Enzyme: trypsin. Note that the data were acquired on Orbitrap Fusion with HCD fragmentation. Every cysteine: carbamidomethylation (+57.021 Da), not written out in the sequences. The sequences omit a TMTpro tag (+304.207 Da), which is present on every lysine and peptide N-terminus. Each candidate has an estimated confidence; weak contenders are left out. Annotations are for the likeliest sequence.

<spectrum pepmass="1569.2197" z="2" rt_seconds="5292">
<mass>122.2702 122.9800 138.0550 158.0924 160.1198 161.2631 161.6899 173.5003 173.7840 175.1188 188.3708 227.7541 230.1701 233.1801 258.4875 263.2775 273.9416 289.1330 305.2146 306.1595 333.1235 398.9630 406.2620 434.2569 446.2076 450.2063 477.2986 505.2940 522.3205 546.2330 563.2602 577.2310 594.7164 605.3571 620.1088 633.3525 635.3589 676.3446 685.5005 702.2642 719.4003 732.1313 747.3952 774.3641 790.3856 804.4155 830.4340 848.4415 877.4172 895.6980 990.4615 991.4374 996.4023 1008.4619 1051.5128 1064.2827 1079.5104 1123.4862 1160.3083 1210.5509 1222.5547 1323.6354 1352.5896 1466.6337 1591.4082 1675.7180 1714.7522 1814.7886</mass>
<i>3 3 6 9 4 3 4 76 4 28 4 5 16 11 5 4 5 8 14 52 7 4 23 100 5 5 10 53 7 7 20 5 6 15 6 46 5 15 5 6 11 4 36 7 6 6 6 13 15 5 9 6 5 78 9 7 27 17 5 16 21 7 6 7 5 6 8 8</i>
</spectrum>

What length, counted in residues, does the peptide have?
It contains 24 residues.

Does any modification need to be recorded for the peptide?
No, none to report.

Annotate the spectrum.
175.1188 y1 +R
306.1595 y2 +M
563.2602 y4 +QE
676.3446 y5 +I
790.3856 y6 +N
877.4172 y7 +S
1123.4862 y9 +DM
1222.5547 y10 +V
1814.7886 y15
1352.5896 y23^2
434.2569 b1 +E
505.2940 b2 +A
633.3525 b3 +Q
747.3952 b4 +N
848.4415 b5 +T
1079.5104 b7 +CA
1210.5509 b8 +M
1323.6354 b9 +L
158.0924 y1-17
289.1330 y2-17
546.2330 y4-17
830.4340 b5-18
990.4615 b6-18
991.4374 b6-17
406.2620 a1
477.2986 a2
605.3571 a3
719.4003 a4
1051.5128 a7
333.1235 internal TCA
446.2076 internal MSNI
305.2146 cleaved tag

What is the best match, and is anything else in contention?
EAQNTCAMLTTFNEVDMSNIQEMR
Certainty: 99%
Alternative assignments: n/a

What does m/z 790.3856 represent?
The ion at m/z 790.3856 is y6, corresponding to the last 6 residues (NIQEMR), charge 1+.

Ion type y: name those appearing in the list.
y1, y2, y4, y5, y6, y7, y9, y10, y15 and y23.